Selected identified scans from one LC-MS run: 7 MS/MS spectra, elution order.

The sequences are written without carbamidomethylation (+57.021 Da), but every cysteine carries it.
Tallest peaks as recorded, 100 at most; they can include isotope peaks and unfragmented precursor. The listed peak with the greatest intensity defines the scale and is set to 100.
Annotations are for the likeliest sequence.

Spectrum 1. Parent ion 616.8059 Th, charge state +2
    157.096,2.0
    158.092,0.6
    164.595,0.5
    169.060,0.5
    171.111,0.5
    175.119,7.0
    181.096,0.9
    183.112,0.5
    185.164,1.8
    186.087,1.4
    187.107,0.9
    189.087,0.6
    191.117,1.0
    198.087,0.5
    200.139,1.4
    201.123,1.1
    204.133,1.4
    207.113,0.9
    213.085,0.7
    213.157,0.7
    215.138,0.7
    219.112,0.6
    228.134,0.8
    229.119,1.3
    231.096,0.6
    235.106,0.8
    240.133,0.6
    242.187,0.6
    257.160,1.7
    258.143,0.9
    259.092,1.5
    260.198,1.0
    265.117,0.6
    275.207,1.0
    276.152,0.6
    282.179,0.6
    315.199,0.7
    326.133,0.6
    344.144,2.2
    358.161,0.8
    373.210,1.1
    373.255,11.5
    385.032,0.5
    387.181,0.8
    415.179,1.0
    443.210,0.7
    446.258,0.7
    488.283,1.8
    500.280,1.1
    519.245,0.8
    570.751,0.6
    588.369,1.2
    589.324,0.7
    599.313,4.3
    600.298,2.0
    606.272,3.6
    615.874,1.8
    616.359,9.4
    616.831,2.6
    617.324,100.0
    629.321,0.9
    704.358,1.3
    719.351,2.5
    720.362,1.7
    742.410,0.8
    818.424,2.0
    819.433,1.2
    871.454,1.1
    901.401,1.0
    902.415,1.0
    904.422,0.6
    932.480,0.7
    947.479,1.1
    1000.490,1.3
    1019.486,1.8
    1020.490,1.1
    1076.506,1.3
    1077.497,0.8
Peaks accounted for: y2 +EK 276.152; y4 +NE 519.245; y5 +S 606.272; y6 +L 719.351; y7 +V 818.424; y8 +E 947.479; y9 +E 1076.506; b2 +GV 157.096; b4 +EE 415.179; y3-H2O 387.181; a3 258.143; y7 M+1 819.433
Suggested sequence: GVEEVLSNEEK
Certainty: 99%
Modifications: none; Calculated monoisotopic mass: 1231.5932 Da; Precursor mass error: +3.3 ppm; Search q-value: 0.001; Source protein: Uncharacterized protein (aq_374, O66697); Observed mass: 1231.597 Da

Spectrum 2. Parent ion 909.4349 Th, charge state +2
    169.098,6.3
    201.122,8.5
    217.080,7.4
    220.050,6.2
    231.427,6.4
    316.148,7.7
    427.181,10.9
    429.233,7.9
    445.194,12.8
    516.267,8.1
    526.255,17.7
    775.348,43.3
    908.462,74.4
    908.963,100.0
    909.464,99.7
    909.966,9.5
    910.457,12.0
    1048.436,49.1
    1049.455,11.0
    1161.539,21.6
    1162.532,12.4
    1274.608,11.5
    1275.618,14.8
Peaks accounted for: y7 775.348; y10 +GTD 1048.436; y11 +I 1161.539; y12 +L 1274.608; b4 445.194; b4-H2O 427.181; b5-H2O 526.255; a2 201.122; a3 316.148; DT internal 217.080; DTVL internal 429.233; y11 M+1 1162.532; y12 M+1 1275.618
Suggested sequence: EVDTVLIGTDPDTEGEK
Certainty: 90%
Modifications: none; Calculated monoisotopic mass: 1816.8578 Da; Precursor mass error: -1.4 ppm; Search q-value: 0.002; Source protein: Reverse gyrase 1 (rgy1, O67037); Observed mass: 1816.855 Da

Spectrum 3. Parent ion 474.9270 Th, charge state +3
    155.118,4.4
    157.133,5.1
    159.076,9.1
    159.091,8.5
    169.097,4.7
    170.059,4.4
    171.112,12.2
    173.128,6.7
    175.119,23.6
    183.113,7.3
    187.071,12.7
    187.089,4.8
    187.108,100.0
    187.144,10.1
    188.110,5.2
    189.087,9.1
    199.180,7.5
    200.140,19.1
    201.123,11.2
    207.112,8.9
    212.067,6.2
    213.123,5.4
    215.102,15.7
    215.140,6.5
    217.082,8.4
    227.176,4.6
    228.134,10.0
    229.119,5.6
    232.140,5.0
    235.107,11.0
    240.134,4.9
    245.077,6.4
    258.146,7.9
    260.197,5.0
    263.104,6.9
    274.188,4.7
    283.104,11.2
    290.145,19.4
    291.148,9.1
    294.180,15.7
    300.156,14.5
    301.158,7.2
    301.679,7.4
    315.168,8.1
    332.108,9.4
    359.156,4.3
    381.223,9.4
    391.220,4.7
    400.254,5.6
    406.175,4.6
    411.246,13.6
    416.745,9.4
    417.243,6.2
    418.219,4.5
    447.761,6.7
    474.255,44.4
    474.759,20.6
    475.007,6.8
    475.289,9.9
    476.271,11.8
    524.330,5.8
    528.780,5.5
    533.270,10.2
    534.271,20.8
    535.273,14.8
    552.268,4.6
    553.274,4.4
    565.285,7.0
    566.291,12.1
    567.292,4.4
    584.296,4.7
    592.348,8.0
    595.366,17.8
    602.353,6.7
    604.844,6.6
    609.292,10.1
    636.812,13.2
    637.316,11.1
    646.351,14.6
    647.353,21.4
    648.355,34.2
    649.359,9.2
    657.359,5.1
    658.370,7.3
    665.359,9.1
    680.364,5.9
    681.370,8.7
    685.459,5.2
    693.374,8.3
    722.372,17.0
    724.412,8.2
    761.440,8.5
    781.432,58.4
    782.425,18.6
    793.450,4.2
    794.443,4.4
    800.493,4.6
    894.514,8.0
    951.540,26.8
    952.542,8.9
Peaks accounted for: y1 +R 175.119; y2 +V 274.188; y3 +H 411.246; y4 +L 524.330; y5 +A 595.366; y6 +E 724.412; y7 +G 781.432; y7++ 391.220; y8 +L 894.514; y8++ 447.761; y9 +G 951.540; y12++ +SGL 604.844; b2 +DV 215.102; b4 +SG 359.156; b12-H2O++ 566.291; a2 187.108; GLG internal 228.134; SGL-H2O internal 240.134; SGL internal 258.146; LGE internal 300.156; SGLG internal 315.168; a2 M+1 188.110; y9 M+1 952.542
Suggested sequence: DVSGLGLGEALHVR
Certainty: 99%
Modifications: none; Calculated monoisotopic mass: 1421.7627 Da; Precursor mass error: -2.5 ppm; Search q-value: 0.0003; Source protein: General stress protein CTC (ctc, O66678); Observed mass: 1421.759 Da

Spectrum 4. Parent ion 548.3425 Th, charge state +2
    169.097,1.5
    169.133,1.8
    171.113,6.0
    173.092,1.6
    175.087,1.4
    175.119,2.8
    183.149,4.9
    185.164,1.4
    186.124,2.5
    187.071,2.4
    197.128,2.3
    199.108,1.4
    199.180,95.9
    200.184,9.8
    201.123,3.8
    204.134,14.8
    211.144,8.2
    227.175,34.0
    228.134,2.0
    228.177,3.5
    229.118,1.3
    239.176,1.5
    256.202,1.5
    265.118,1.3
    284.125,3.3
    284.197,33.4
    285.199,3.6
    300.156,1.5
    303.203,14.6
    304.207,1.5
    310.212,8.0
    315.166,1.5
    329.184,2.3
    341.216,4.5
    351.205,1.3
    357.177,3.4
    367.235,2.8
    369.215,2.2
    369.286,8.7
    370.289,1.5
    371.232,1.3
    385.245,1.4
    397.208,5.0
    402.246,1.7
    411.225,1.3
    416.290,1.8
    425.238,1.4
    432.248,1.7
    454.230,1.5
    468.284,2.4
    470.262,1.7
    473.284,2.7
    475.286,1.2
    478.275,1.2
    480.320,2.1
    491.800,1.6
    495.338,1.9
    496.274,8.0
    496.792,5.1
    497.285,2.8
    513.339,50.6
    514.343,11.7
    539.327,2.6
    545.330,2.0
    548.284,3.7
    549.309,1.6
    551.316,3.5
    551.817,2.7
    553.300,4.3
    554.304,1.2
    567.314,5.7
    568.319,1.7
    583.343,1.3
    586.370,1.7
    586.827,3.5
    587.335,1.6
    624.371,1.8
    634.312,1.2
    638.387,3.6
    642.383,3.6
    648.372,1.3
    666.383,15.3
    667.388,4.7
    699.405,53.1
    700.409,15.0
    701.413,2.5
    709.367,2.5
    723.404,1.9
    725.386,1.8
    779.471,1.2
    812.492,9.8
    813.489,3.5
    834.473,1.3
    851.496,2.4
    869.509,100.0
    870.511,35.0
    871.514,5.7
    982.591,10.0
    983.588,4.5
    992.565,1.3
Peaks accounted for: y2 +GK 204.134; y3 +V 303.203; y4 +L 416.290; y5 +P 513.339; y6 +E 642.383; y7 +G 699.405; y8 +I 812.492; y9 +G 869.509; y10 +L 982.591; y10++ 491.800; b2 +LL 227.175; b3 +G 284.197; b6 +IGE 583.343; y2-H2O 186.124; y6-H2O 624.371; y9-H2O 851.496; a2 199.180; a3 256.202; LG internal 171.113; PL-CO internal 183.149; GE internal 187.071; PL internal 211.144; GIG internal 228.134; GEP internal 284.125; IGE internal 300.156; PLV internal 310.212; LGIG internal 341.216; GIGE internal 357.177; PLVG internal 367.235; IGEP internal 397.208; a2 M+1 200.184; b2 M+1 228.177; b3 M+1 285.199; y3 M+1 304.207; y5 M+1 514.343; y7 M+1 700.409; y7 M+2 701.413; y8 M+1 813.489; y9 M+1 870.511; y9 M+2 871.514; y10 M+1 983.588
Suggested sequence: LLGIGEPLVGK
Certainty: 99%
Modifications: none; Calculated monoisotopic mass: 1094.6699 Da; Precursor mass error: +0.5 ppm; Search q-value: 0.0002; Source protein: Molybdopterin-synthase adenylyltransferase (moeB, O67348); Observed mass: 1094.670 Da

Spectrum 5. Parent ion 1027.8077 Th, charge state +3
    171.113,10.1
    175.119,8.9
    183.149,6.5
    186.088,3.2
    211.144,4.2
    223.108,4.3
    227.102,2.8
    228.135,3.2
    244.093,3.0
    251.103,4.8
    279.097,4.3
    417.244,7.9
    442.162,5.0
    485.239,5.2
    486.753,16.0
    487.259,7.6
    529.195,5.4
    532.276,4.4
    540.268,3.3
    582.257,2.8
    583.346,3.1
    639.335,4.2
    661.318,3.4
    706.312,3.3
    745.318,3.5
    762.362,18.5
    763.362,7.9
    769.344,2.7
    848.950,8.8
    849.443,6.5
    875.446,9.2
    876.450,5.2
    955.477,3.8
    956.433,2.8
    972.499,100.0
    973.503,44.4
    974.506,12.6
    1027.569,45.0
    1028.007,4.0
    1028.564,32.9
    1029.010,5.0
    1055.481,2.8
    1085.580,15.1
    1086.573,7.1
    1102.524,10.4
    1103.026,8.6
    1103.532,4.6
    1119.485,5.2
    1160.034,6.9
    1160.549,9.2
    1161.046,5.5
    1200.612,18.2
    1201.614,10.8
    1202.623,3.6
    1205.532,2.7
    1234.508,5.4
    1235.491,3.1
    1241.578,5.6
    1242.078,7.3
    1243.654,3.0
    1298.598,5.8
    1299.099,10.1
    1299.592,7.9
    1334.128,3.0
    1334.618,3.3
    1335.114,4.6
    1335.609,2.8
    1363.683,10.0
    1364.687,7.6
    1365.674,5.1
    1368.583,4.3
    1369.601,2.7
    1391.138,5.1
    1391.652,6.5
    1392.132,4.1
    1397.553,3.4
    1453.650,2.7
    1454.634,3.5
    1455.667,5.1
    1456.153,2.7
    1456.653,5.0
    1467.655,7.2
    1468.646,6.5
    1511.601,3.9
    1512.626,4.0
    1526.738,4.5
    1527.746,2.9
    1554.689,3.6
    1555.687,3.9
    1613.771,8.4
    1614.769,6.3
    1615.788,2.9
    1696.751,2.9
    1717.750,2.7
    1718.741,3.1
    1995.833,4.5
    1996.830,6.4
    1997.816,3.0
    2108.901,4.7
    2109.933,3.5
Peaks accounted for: y1 +R 175.119; y3 +LE 417.244; y4 +D 532.276; y5 +E 661.318; y6 +T 762.362; y7 +I 875.446; y8 +P 972.499; y8++ 486.753; y9 +L 1085.580; y10 +D 1200.612; y11 +Y 1363.683; y12 +Y 1526.738; y13 +S 1613.771; y18++ 1102.524; y20++ +YN[Deamidated] 1241.578; y21++ +N 1298.598; y22++ +A 1334.128; y23++ +N 1391.138; y24++ +E 1455.667; b2 +GI 171.113; b5 +ENA 485.239; b11 1205.532; b12 +Y 1368.583; b13 +V 1467.655; b14 +S 1554.689; b15 +Y 1717.750; b17 +YD 1995.833; b18 +L 2108.901; b20++ +PI 1160.034; b25++ 1453.650; y8-NH3 955.477; b6-NH3 582.257; b7-NH3 745.318; b14-NH3++ 769.344; LP-CO internal 183.149; NA internal 186.088; LP internal 211.144; SY-CO internal 223.108; EN internal 244.093; SY internal 251.103; YN[Deamidated] internal 279.097; YYD internal 442.162; SYYD internal 529.195; y8++ M+1 487.259; y6 M+1 763.362; y7 M+1 876.450; y8 M+1 973.503; y8 M+2 974.506; y18++ M+1 1103.026; y18++ M+2 1103.532; y10 M+1 1201.614; y10 M+2 1202.623; y20++ M+1 1242.078; y21++ M+1 1299.099; y21++ M+2 1299.592; y22++ M+1 1334.618; y22++ M+2 1335.114; y22++ M+3 1335.609; y11 M+1 1364.687; y23++ M+1 1391.652; b13 M+1 1468.646; y12 M+1 1527.746; b14 M+1 1555.687; y13 M+1 1614.769; b15 M+1 1718.741; b17 M+1 1996.830
Suggested sequence: GIENANYN[Deamidated]GRDYVSYYDLPITEDLER isolated at M+1
Certainty: 90%
Modifications: deamidation on N8; Calculated monoisotopic mass: 3079.4047 Da; Source protein: Uncharacterized protein aq_616 (aq_616, O66868); Observed mass: 3080.401 Da (M+1 peak)

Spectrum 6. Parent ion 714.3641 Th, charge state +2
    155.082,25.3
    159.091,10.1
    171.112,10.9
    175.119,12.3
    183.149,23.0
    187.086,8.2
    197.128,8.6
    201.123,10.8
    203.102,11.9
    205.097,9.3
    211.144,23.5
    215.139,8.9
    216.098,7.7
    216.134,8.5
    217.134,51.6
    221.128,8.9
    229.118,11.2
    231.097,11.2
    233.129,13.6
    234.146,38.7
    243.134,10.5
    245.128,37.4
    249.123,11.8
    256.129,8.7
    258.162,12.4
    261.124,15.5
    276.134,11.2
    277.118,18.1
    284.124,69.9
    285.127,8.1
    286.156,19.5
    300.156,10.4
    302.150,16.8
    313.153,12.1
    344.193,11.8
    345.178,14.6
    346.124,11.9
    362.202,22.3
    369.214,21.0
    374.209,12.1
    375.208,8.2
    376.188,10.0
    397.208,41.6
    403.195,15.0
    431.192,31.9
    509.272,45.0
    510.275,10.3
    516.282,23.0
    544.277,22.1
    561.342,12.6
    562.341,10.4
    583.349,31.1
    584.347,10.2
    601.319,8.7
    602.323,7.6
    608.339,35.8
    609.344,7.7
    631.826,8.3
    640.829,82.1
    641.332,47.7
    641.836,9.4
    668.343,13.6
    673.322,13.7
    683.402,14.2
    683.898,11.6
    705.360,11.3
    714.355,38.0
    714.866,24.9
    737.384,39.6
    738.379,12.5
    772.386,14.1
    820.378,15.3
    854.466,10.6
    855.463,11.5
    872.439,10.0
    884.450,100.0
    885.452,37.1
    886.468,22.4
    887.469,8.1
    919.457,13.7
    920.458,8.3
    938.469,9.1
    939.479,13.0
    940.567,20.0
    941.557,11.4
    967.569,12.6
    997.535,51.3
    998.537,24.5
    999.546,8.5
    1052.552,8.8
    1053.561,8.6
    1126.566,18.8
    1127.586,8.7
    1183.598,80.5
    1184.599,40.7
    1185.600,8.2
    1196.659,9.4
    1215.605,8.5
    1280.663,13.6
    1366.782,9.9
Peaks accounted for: y2 +SK 234.146; y3 +Q 362.202; y4 +F 509.272; y5 +V 608.339; y6 +E 737.384; y7 +F 884.450; y8 +I 997.535; y10 +GE 1183.598; y11 +P 1280.663; y11++ 640.829; b2 +FP 245.128; b3 +G 302.150; b4 +E 431.192; b5 +I 544.277; b8 +FEV 919.457; y2-H2O 216.134; y3-H2O 344.193; y3-NH3 345.178; y11-H2O++ 631.826; a2 217.134; a4 403.195; a5 516.282; prec-H2O++ 705.360; PG internal 155.082; EV-CO internal 201.123; EI-CO internal 215.139; QS internal 216.098; EV internal 229.118; EI internal 243.134; FE-CO internal 249.123; FQ internal 276.134; FE internal 277.118; PGE internal 284.124; GEI internal 300.156; FEV internal 376.188; PGEI internal 397.208; PGEIFE internal 673.322; PGE internal M+1 285.127; y4 M+1 510.275; y5 M+1 609.344; y11++ M+1 641.332; y11++ M+2 641.836; y7 M+1 885.452; b8 M+1 920.458; y8 M+1 998.537; y8 M+2 999.546; y10 M+1 1184.599; y10 M+2 1185.600
Suggested sequence: FPGEIFEVFQSK
Certainty: 99%
Modifications: none; Calculated monoisotopic mass: 1426.7133 Da; Precursor mass error: +0.3 ppm; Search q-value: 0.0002; Source protein: Uncharacterized protein aq_243 (aq_243, O66606); Observed mass: 1426.714 Da

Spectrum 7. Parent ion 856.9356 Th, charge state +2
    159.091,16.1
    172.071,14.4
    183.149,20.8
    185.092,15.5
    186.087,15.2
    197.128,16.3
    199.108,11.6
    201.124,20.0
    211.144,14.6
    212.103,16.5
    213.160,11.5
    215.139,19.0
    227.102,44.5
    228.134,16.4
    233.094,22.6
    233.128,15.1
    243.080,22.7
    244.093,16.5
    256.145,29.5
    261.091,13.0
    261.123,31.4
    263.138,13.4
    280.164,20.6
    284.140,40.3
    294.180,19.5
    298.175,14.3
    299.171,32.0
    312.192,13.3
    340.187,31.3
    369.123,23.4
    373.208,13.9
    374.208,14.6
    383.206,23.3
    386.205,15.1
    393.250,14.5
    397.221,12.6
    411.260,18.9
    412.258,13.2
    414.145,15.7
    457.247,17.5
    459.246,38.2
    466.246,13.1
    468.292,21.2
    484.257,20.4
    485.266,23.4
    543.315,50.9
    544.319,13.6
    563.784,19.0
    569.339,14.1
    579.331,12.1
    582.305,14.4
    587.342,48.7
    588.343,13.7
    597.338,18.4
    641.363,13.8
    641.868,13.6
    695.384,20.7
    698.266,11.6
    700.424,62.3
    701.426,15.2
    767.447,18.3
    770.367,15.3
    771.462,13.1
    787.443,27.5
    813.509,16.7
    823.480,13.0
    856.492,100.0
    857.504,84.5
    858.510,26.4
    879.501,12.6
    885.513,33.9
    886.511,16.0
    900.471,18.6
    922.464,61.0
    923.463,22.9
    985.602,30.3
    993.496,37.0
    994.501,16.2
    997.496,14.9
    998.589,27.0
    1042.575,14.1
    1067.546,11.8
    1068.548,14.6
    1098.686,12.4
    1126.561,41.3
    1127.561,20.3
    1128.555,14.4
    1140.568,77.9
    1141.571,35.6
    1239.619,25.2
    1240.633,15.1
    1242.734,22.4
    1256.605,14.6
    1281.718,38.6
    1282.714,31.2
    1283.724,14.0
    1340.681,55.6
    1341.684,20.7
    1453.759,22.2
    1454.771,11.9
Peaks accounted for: y4 459.246; y5 +K 587.342; y6 +I 700.424; y7 +A 771.462; y8 +N 885.513; y9 +L 998.589; y11 +PW 1281.718; y11++ 641.363; b2 +EM 261.091; y2-H2O 215.139; b2-H2O 243.080; b4-H2O 414.145; b6-NH3 698.266; a2 233.094; LNA internal 299.171; PEL internal 340.187; PWL internal 397.221; LNAI internal 412.258; PWLNA internal 582.305; PWLNAI internal 695.384; W immonium 159.091; y5 M+1 588.343; y11++ M+1 641.868; y6 M+1 701.426; y8 M+1 886.511; y11 M+1 1282.714; y11 M+2 1283.724
Suggested sequence: EMGNPWLNAIKPELT
Certainty: 99%
Modifications: none; Calculated monoisotopic mass: 1711.8603 Da; Precursor mass error: -2.2 ppm; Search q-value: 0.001; Source protein: Uncharacterized lipoprotein aq_1262 (aq_1262, O67301); Observed mass: 1711.857 Da

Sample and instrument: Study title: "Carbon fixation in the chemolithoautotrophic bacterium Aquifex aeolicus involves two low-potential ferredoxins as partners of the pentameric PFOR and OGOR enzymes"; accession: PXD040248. Derived from Aquifex aeolicus. Experimental condition: strain: VF5; material: cells; medium: SME mineral medium with thiosulfate under H2/CO2; time: late exponential phase; extract: total protein extract (5% SDS), S-Trap digestion. Protease: trypsin. Which instrument and fragmentation? Q Exactive and HCD.